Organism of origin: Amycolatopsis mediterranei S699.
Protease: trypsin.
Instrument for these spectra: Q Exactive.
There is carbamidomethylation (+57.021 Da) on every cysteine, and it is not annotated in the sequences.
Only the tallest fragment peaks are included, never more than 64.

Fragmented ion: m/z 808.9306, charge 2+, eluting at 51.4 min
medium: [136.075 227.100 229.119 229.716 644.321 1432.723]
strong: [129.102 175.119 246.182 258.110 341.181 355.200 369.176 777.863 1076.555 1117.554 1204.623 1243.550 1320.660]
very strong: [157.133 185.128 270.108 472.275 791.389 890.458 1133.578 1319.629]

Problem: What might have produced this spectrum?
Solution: ALLDAGSVVFGDPEKV
How sure: 99%
Next best: nothing close

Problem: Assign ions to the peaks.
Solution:
mz,ion
472.275,y4
185.128,b2
157.133,a2
1133.578,y11
791.389,y7
890.458,y8
270.108,internal-GDP
1204.623,y12
1076.555,y10
246.182,y2
1432.723,y14
227.100,internal-PE
229.119,internal-LD
644.321,y6